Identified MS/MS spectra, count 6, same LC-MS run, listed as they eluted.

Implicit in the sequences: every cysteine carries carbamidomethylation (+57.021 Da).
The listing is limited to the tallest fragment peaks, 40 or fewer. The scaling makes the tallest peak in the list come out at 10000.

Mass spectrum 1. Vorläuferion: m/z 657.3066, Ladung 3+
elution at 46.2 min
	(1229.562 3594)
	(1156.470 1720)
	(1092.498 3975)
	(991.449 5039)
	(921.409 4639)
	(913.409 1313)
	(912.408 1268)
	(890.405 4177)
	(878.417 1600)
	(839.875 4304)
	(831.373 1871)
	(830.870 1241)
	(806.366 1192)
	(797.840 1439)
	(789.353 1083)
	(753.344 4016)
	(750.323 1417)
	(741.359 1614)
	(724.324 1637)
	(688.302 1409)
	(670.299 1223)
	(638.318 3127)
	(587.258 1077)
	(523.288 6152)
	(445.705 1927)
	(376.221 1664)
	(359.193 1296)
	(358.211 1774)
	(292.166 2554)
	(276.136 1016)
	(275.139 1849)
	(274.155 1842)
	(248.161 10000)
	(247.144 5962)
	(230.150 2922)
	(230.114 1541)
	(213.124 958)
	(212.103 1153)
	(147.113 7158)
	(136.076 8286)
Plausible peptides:
1) KYGYTQHTTHDDFQTK (99%)
Identified fragments:
* 248.161 = y2
* 136.076 = imm. Y
* 147.113 = y1
* 523.288 = y4
* 991.449 = y8
* 921.409 = y15^2
* 839.875 = y14^2
* 890.405 = y7
* 753.344 = y6
* 1092.498 = y9
* 1229.562 = y10
* 638.318 = y5
* 230.150 = y2-H2O
* 292.166 = b2
* 445.705 = y7^2
* 831.373 = y14-NH3^2
* 275.139 = b2-NH3
* 274.155 = b2-H2O
* 358.211 = y3-H2O
* 376.221 = y3
* 724.324 = b12^2
* 741.359 = b6
* 878.417 = b7
* 230.114 = internal TQ
* 359.193 = y3-NH3
* 912.408 = b15^2
* 830.870 = y14-H2O^2
* 670.299 = y11-H2O^2
* 212.103 = internal TQ-H2O
* 276.136 = internal FQ

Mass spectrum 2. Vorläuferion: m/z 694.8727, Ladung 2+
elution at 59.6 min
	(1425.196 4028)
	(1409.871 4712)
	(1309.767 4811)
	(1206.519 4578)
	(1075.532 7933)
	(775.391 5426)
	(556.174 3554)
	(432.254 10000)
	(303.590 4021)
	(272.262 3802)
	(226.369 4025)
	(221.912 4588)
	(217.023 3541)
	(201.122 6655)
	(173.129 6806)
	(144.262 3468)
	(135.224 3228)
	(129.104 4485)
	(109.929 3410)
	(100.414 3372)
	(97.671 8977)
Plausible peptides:
1) LSIDGKDLDERK (90%)
Identified fragments:
* 432.254 = y3
* 1075.532 = y9
* 173.129 = a2
* 201.122 = b2
* 775.391 = y6
* 129.104 = y1-H2O

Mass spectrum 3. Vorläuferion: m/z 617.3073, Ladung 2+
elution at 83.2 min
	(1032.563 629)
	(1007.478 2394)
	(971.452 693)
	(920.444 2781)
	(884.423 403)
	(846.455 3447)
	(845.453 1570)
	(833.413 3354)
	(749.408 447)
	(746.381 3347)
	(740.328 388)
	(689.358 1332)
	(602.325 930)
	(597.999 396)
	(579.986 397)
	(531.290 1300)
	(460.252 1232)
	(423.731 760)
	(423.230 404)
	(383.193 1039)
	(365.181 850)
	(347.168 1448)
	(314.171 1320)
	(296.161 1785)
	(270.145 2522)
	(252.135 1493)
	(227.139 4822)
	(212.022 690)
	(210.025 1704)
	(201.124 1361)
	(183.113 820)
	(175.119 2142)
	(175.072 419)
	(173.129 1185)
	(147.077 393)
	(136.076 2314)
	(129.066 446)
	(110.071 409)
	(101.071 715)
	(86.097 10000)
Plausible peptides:
1) (ac)-ALSSSGSAALGDR (99%)
Identified fragments:
* 86.097 = imm. L/I
* 227.139 = b2
* 833.413 = y9
* 746.381 = y8
* 920.444 = y10
* 1007.478 = y11
* 175.119 = y1
* 296.161 = b3-H2O
* 347.168 = y3
* 201.124 = internal LS
* 689.358 = y7
* 314.171 = b3
* 531.290 = y5
* 460.252 = y4
* 173.129 = internal LS-CO
* 383.193 = b4-H2O
* 602.325 = y6
* 365.181 = y8-NH3^2
* 183.113 = internal LS-H2O
* 175.072 = internal SS
* 147.077 = internal SS-CO

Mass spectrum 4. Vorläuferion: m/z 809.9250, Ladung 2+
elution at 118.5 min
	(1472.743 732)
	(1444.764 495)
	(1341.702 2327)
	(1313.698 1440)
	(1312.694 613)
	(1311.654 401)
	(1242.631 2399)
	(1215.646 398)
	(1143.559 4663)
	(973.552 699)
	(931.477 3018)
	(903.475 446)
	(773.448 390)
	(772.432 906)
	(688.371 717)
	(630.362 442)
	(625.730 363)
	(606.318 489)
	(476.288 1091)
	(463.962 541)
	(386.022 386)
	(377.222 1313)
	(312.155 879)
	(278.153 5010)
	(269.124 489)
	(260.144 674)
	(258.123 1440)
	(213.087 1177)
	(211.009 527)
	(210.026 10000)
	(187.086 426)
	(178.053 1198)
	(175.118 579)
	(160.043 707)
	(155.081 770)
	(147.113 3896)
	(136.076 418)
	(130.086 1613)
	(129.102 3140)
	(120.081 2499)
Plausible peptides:
1) AWIQRFEPDVVMK (99%)
Identified fragments:
* 278.153 = y2
* 1143.559 = b9
* 147.113 = y1
* 129.102 = y1-H2O
* 931.477 = b7
* 120.081 = imm. F
* 1242.631 = b10
* 1341.702 = b11
* 130.086 = y1-NH3
* 258.123 = b2
* 1313.698 = a11
* 377.222 = y3
* 213.087 = internal PD
* 476.288 = y4
* 312.155 = internal PDV
* 1472.743 = b12
* 688.371 = y6
* 260.144 = y2-H2O

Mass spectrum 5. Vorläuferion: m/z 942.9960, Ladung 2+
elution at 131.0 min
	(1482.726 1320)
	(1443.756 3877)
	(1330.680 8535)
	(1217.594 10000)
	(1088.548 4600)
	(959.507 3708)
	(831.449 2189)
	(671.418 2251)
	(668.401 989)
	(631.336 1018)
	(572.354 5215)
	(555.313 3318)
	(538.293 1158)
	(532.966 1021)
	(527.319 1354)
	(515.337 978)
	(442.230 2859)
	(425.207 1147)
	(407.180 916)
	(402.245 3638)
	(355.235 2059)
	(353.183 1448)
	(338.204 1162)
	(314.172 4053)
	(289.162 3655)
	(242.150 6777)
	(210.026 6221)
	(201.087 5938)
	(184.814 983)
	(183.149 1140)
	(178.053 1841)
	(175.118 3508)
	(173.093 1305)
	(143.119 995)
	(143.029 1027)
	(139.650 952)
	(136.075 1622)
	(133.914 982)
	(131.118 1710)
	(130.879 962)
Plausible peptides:
1) AELQLLEEQCVGLINR (99%)
Identified fragments:
* 1217.594 = y10
* 1330.680 = y11
* 242.150 = internal LQ
* 201.087 = b2
* 572.354 = y5
* 1088.548 = y9
* 314.172 = b3
* 1443.756 = y12
* 959.507 = y8
* 289.162 = y2
* 402.245 = y3
* 175.118 = y1
* 555.313 = b5
* 442.230 = b4
* 671.418 = y6
* 831.449 = y7
* 355.235 = internal LQL
* 527.319 = a5
* 173.093 = a2
* 538.293 = b5-NH3
* 425.207 = b4-NH3
* 668.401 = b6
* 515.337 = y4

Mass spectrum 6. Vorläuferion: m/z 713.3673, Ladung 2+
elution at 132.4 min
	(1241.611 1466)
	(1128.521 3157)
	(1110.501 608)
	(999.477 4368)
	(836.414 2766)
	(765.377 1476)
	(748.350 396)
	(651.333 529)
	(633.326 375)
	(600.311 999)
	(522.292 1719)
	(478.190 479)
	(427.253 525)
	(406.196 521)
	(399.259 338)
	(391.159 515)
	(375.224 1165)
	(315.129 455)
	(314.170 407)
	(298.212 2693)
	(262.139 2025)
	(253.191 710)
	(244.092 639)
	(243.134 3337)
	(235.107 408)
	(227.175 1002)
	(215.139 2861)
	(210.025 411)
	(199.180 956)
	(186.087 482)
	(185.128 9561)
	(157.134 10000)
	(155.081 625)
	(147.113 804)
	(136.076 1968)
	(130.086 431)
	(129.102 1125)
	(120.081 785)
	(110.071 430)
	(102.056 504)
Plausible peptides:
1) ALLEYANEFLDK (99%)
Identified fragments:
* 157.134 = a2
* 185.128 = b2
* 999.477 = y8
* 243.134 = internal LE
* 1128.521 = y9
* 215.139 = internal LE-CO
* 836.414 = y7
* 298.212 = b3
* 262.139 = y2
* 136.076 = imm. Y
* 522.292 = y4
* 765.377 = y6
* 1241.611 = y10
* 375.224 = y3
* 129.102 = y1-H2O
* 227.175 = internal LL
* 199.180 = internal LL-CO
* 147.113 = y1
* 120.081 = imm. F
* 244.092 = internal NE
* 1110.501 = y9-H2O
* 651.333 = y5
* 427.253 = b4
* 406.196 = internal LEY
* 391.159 = internal NEF
* 102.056 = imm. E
* 186.087 = internal AN
* 478.190 = internal EYAN
* 315.129 = internal ANE
* 130.086 = y1-NH3
* 235.107 = internal YA
* 748.350 = y6-NH3
* 633.326 = y5-H2O
* 399.259 = a4

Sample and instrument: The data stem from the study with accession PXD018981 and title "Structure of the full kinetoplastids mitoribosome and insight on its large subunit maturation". Species listed for the study: Leishmania tarentolae and Trypanosoma cruzi cruzi. enzyme=trypsin. Spectra from Q Exactive.